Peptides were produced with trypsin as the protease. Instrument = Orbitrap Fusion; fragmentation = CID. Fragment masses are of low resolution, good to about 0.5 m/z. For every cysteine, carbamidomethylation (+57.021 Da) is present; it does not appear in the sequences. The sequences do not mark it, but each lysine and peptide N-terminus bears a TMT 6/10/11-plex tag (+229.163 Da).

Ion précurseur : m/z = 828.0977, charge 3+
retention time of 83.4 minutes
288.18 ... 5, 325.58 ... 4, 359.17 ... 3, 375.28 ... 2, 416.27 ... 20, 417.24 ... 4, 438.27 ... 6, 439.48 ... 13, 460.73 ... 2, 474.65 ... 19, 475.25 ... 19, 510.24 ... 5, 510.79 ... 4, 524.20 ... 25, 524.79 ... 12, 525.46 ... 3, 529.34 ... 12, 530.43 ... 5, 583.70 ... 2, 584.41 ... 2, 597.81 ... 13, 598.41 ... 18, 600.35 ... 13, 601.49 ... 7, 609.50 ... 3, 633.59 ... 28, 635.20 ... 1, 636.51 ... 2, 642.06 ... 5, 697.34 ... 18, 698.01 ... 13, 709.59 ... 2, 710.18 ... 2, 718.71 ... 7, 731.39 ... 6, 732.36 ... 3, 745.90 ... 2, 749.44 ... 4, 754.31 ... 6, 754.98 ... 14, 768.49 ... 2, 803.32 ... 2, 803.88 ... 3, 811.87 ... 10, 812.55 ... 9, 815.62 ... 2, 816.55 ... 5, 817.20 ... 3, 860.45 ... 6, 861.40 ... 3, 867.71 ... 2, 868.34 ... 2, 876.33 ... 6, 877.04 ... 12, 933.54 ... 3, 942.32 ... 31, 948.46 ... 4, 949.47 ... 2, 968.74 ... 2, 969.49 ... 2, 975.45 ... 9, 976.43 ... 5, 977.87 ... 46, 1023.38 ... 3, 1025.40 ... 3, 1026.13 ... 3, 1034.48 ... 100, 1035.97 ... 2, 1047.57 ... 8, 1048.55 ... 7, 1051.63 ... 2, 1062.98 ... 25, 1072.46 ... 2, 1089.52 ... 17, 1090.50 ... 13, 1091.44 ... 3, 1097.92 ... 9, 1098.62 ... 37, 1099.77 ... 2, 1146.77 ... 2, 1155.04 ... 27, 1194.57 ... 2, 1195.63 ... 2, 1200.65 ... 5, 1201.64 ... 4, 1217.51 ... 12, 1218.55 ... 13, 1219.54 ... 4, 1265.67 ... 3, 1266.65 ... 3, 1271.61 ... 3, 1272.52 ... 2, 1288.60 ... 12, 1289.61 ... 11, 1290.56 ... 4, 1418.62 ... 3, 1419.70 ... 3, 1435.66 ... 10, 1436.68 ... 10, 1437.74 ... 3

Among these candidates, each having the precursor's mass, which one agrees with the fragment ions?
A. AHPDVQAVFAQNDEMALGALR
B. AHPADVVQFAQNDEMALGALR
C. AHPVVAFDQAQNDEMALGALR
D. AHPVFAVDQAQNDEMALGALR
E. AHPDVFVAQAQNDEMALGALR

A, i.e. AHPDVQAVFAQNDEMALGALR. Matching b and y ions: 42 for A, 34 for B, 29 for C, 30 for D and 33 for E.

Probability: 99%
Ion assignments:
288.18 → y2
359.17 → y3
375.28 → b5^2
416.27 → y4
417.24 → y4 13C
438.27 → b2
439.48 → b6^2
474.65 → b7^2
524.20 → b8^2
529.34 → y5
530.43 → y5 13C
597.81 → b9^2
600.35 → y6
609.50 → y11^2
633.59 → b10^2
697.34 → b11^2
749.44 → b5
754.31 → b12^2
811.87 → b13^2
876.33 → b14^2
942.32 → b15^2
948.46 → b7
949.47 → b7 13C
975.45 → y9
976.43 → y9 13C
977.87 → b16^2
1034.48 → b17^2
1047.57 → b8
1048.55 → b8 13C
1062.98 → b18^2
1072.46 → y10-NH3
1089.52 → y10
1090.50 → y10 13C
1097.92 → b19^2
1155.04 → b20^2
1194.57 → b9
1195.63 → b9 13C
1217.51 → y11
1265.67 → b10
1271.61 → y12-NH3
1272.52 → y12-NH3 13C
1288.60 → y12
1289.61 → y12 13C
1418.62 → y13-NH3
1419.70 → y13-NH3 13C
1435.66 → y13
1436.68 → y13 13C